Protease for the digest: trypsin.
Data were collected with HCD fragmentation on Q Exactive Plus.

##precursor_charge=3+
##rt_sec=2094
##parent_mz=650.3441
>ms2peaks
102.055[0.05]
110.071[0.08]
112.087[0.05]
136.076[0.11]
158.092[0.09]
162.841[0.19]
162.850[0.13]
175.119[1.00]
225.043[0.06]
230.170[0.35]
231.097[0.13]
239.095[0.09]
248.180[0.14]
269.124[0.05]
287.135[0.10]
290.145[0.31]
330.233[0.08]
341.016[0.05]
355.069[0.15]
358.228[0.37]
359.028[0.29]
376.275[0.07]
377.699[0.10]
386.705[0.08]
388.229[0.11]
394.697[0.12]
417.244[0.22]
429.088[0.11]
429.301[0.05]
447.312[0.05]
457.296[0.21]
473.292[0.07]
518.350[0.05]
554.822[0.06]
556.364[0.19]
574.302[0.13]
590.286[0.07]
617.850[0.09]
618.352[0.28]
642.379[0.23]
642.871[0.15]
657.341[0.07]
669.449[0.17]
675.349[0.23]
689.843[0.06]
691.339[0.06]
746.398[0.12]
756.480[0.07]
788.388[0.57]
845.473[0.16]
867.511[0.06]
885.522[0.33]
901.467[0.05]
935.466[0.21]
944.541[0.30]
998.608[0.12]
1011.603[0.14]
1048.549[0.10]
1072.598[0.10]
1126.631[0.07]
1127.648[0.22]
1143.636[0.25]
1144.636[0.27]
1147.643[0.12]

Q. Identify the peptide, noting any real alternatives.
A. (tmt)-AASDTPYLIPTSDAAAR (confidence 99%)

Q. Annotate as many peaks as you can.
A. [(175.119, "y1"), (788.388, "y8"), (230.170, "intact tag"), (675.349, "b5"), (935.466, "b7"), (574.302, "b4"), (394.697, "y8++"), (388.229, "y4"), (136.076, "Y immonium"), (1048.549, "b8"), (287.135, "y6-NH3++"), (158.092, "y1-NH3"), (657.341, "b5-H2O"), (590.286, "y6"), (691.339, "y7"), (901.467, "y9"), (112.087, "R-NH3 immonium")]

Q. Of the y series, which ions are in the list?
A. y1, y4, y6, y7, y8 and y9.

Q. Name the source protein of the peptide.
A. Pyruvate, water dikinase (DQK91_09765, A0A6P1ZKS1), residues 21 to 37; number of other genes with the same peptide: 1.

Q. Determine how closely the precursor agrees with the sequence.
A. m/z calculated: 650.3441. Resulting error: 0.0 ppm.

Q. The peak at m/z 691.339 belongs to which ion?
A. m/z 691.339 is labelled y7, which refers to the last 7 residues (TSDAAAR), charge 1+.